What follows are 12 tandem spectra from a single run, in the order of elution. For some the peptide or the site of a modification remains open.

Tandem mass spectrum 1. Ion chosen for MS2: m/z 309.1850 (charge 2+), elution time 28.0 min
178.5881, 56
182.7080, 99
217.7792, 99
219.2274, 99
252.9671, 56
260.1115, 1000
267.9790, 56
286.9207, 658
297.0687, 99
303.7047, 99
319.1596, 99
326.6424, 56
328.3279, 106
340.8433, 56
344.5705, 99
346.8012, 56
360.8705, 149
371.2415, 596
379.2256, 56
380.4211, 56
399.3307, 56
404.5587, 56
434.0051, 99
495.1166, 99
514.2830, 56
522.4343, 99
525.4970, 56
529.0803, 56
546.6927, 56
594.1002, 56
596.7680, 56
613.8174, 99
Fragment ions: none
Possible sequences: not identified

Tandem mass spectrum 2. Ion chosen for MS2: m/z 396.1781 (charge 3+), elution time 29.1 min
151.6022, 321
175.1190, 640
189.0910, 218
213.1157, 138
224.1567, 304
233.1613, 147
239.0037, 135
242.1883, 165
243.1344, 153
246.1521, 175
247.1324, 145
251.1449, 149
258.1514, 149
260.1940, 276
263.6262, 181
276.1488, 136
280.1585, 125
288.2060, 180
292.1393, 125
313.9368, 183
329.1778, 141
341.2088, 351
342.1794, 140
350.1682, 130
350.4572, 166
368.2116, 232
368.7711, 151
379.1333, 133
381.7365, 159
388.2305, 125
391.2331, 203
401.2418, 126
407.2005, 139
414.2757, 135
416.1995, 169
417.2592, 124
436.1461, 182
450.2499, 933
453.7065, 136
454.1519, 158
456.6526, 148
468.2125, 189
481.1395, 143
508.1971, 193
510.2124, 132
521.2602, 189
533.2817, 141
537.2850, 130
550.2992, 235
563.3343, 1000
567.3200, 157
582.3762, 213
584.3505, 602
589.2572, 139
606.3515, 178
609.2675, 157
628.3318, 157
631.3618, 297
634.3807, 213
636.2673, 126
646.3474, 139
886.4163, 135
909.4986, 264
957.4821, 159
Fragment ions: none
Possible sequences: none found

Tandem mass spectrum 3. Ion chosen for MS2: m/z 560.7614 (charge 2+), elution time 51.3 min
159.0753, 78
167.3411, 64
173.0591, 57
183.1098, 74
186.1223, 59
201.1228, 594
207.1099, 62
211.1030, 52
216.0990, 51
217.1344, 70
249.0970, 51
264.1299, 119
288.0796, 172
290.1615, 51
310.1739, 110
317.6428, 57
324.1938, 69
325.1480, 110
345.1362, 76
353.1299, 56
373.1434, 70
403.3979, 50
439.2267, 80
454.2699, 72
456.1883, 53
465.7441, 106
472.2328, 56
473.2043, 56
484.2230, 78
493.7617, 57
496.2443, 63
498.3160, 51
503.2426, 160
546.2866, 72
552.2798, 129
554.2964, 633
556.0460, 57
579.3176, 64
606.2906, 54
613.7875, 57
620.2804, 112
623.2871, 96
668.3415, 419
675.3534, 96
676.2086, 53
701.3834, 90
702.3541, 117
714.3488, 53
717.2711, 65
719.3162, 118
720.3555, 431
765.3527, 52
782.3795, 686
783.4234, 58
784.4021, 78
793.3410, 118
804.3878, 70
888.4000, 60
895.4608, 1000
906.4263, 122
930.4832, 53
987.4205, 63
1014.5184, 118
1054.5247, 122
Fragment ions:
720.3555: y6+
503.2426: y9++
173.0591: b2+
288.0796: b3+
702.3541: y6-H2O+
Possible sequences:
* DGDIVDVMEK (45%)

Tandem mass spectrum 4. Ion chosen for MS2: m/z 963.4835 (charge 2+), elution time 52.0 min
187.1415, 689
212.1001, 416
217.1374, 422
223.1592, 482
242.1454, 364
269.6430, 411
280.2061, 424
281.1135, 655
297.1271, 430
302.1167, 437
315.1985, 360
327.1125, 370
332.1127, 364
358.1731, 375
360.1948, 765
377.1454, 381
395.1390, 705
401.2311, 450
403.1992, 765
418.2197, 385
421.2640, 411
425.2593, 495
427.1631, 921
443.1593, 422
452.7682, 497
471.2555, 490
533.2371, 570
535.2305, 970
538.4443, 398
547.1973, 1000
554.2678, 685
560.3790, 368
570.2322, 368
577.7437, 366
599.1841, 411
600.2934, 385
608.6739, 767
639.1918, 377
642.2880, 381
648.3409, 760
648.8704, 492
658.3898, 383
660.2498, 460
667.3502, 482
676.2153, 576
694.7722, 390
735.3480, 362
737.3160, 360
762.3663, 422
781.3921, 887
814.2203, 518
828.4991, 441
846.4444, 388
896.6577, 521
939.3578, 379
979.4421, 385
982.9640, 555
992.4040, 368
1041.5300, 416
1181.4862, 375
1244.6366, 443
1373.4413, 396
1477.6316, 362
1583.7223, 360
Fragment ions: none
Possible sequences: not identified

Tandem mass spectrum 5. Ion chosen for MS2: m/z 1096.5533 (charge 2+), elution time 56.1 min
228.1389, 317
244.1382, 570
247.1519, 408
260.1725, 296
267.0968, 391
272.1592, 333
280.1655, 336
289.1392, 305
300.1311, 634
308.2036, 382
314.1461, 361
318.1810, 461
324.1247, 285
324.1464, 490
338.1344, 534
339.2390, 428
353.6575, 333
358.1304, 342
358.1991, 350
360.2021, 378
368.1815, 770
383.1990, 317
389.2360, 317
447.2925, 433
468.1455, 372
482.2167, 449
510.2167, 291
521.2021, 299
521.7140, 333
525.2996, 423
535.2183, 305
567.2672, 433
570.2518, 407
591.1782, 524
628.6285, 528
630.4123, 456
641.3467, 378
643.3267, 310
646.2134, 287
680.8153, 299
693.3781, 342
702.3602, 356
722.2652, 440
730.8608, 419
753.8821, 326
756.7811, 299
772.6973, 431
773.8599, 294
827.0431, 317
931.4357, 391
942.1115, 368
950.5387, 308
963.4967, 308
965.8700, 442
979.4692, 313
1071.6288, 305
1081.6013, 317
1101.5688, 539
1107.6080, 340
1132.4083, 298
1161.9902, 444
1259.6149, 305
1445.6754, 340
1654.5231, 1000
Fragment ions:
1445.6754: b16+
931.4357: y20-NH3++
Possible sequences:
* VTIFGGSAGGTSVSSHVVSPMSK (60%)
* NIHSLQRTSM[Oxidation]ALEKNFMR (15%)
More than one peptide fits the precursor and some of the fragments.

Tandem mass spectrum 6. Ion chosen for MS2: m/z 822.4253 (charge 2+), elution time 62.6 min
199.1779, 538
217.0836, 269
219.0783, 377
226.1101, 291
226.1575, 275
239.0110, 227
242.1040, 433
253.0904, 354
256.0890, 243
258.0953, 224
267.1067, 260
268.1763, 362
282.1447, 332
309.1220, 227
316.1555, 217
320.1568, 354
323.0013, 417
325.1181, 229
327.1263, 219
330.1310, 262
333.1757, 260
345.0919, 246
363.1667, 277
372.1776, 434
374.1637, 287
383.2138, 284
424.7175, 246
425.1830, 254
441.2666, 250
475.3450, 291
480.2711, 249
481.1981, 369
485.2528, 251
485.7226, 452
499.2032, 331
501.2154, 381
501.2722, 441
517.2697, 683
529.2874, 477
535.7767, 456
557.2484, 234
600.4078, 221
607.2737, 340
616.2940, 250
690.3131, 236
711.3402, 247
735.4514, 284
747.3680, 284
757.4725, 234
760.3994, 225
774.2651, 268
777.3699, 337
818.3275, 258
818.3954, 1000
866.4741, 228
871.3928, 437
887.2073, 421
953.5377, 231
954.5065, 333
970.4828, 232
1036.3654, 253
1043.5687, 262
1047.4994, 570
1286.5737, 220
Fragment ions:
517.2697: y5+
747.3680: y7+
818.3954: y8+
485.2528: b4+
199.1779: a2+
Possible sequences:
* LLEELEVATEPTGSR (55%)

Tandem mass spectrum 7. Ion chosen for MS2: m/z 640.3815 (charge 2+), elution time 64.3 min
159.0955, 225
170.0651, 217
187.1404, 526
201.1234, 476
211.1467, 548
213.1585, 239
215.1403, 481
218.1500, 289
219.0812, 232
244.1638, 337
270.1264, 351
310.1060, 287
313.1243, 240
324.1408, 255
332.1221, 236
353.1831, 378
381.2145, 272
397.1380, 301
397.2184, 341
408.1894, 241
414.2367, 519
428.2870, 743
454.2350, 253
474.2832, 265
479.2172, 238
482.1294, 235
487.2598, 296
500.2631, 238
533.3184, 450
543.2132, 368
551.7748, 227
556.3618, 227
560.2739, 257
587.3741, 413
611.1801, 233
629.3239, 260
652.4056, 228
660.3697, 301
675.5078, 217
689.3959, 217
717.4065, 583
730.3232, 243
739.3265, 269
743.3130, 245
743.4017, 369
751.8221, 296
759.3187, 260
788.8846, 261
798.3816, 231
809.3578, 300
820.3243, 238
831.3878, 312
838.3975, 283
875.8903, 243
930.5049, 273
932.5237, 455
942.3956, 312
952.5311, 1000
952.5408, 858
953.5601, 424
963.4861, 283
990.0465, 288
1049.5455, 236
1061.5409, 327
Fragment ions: none
Possible sequences: no confident match

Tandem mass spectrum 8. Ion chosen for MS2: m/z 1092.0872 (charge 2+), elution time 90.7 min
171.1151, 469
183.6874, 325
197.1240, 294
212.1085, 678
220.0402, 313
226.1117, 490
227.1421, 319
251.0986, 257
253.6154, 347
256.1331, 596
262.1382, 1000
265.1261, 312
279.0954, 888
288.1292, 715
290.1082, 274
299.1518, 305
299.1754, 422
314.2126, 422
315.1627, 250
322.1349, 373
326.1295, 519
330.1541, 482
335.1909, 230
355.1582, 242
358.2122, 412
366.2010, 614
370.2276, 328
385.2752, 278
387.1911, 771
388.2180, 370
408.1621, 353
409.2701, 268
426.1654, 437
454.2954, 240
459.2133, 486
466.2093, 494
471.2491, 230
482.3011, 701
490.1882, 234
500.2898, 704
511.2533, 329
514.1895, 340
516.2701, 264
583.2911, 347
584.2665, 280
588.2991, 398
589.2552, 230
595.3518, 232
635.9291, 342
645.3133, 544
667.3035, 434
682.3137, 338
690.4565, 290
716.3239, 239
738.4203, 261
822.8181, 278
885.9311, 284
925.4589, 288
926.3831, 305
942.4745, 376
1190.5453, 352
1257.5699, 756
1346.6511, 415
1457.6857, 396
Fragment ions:
358.2122: y3+
588.2991: y5+
645.3133: y6+
942.4745: y9+
1457.6857: y14+
227.1421: y2-NH3+
925.4589: y9-NH3+
256.1331: b3-H2O+
482.3011: b5-H2O+
Possible sequences:
* SVSLIILLTDGEPTVGETNPK (40%)

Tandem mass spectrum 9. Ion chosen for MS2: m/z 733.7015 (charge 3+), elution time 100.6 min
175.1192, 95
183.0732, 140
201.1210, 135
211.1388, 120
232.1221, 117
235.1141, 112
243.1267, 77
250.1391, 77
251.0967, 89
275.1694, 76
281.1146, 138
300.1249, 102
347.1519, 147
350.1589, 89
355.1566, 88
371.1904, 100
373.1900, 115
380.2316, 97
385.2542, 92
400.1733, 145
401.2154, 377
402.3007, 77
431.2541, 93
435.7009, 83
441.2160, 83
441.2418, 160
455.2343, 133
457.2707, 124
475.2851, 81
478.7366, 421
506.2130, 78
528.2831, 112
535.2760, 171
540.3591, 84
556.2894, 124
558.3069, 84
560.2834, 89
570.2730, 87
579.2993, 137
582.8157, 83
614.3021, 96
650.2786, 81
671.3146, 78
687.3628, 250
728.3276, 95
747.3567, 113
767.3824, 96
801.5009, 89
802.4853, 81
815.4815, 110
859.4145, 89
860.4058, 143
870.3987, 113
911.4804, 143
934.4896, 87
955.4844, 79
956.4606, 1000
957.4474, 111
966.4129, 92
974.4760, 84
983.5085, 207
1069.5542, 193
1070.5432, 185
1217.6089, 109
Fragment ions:
175.1192: y1+
401.2154: y3+
859.4145: y7+
956.4606: y8+
478.7366: y8++
1069.5542: y9+
535.2760: y9++
870.3987: b8+
983.5085: b9+
728.3276: y6-H2O+
183.0732: b2-NH3+
371.1904: internal AEGL
Possible sequences:
* AQAEGLWNLFLPLETDPER (90%)

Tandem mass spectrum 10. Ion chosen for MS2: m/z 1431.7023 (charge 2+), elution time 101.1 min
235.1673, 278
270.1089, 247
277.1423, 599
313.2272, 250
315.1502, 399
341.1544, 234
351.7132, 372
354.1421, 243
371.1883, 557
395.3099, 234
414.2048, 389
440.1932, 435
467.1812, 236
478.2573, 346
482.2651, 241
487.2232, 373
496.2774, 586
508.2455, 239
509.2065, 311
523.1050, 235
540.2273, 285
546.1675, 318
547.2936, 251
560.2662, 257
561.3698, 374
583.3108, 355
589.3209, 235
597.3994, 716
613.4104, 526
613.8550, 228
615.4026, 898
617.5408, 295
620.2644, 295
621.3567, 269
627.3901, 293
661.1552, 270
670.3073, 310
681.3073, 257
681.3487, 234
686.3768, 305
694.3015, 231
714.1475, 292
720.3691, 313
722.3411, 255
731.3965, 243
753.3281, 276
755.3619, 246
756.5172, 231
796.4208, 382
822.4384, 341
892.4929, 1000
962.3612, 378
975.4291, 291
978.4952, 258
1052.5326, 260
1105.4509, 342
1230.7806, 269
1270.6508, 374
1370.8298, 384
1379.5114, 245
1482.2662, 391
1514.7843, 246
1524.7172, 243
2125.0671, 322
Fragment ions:
892.4929: y8+
496.2774: b5+
681.3487: b7+
478.2573: b5-H2O+
Possible sequences:
* [Gln->pyro-Glu]-QAVTLGQDLAAYTTYEVYPTFAVTTR (60%)

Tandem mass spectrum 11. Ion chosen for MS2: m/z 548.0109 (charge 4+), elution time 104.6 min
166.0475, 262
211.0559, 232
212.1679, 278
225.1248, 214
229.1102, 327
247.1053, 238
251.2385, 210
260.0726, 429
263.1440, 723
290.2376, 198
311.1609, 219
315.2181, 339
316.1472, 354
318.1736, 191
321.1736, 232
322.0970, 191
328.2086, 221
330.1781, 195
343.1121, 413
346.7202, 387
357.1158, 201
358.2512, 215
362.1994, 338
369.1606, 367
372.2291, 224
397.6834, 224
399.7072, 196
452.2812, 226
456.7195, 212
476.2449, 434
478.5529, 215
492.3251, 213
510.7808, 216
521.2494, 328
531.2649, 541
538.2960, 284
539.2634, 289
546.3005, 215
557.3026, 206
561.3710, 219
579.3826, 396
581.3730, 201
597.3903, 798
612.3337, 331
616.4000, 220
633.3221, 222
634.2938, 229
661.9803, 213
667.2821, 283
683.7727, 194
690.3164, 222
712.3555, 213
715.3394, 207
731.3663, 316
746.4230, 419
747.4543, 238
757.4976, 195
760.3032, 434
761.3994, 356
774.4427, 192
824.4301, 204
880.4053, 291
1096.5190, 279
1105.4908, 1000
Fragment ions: none
Possible sequences: unassigned

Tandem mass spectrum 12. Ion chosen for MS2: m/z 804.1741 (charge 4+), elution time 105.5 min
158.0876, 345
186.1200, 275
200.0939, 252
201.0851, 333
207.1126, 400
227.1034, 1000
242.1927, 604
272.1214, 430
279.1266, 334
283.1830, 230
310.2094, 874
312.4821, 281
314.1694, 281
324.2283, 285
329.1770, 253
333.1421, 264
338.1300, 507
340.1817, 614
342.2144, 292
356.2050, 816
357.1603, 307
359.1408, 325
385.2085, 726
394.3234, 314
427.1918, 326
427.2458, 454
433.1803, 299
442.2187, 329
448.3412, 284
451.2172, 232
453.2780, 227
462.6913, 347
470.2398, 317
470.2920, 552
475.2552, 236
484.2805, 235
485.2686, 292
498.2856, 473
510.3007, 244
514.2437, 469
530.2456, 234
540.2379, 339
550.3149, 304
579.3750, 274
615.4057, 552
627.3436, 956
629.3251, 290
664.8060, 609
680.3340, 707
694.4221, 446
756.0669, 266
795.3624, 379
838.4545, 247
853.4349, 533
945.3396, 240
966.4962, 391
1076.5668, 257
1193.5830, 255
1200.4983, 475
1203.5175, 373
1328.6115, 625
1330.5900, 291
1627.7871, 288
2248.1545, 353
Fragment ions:
680.3340: y5+
795.3624: y6+
1200.4983: y9+
1328.6115: y10+
664.8060: y10++
2248.1545: y19+
314.1694: b3+
385.2085: b4+
498.2856: b5+
627.3436: b6+
853.4349: b8+
966.4962: b9+
470.2920: a5+
272.1214: internal AEA
310.2094: internal PLV
324.2283: internal LPL
Possible sequences:
* LAEALEPELPLVLAEAILKEEFDTEFQR (90%)

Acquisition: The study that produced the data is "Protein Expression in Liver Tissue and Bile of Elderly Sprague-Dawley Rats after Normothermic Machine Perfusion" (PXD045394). Organism: Rattus norvegicus. Sample conditions: strain: Sprague-Dawley; material: liver tissue. The protein sample was treated with trypsin for digestion. MS instrument: impact II.